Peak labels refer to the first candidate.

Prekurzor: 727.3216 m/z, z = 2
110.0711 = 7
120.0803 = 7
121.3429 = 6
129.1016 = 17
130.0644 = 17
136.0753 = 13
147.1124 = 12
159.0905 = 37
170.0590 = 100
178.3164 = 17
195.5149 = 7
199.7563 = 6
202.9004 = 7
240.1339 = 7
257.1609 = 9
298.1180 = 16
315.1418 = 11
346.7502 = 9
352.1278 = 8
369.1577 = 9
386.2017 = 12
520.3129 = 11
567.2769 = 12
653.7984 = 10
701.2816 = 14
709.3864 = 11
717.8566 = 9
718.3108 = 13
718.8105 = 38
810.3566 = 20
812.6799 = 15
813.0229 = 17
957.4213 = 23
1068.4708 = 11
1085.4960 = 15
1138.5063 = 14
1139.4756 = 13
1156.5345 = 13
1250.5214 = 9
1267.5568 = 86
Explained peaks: 147.1124 -> y1, 567.2769 -> y4, 810.3566 -> y6, 957.4213 -> y7, 1085.4960 -> y8, 1156.5345 -> y9, 1267.5568 -> y10, 298.1180 -> b2, 369.1577 -> b3, 129.1016 -> y1-H2O, 257.1609 -> y2-H2O, 386.2017 -> y3-H2O, 1068.4708 -> y8-NH3, 1138.5063 -> y9-H2O, 1250.5214 -> y10-NH3, 352.1278 -> b3-NH3, 718.3108 -> prec-H2O 2+, 718.8105 -> prec-NH3 2+, 120.0803 -> imm(F), 136.0753 -> imm(Y), 159.0905 -> imm(W)
Ranking:
1) WQ[Ammonia-loss]AQFNEYEQK (0.75)
2) anything else (0.25)
Precursor neutral mass: 1452.629 Da

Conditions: The study covers Yarrowia lipolytica and Rhodotorula toruloides. Conditions of this sample: strain: IFO0880; material: cells; method: label-free data-dependent acquisition, Orbitrap Fusion Lumos. The digesting enzyme was trypsin. The technique used to fragment the peptides was HCD.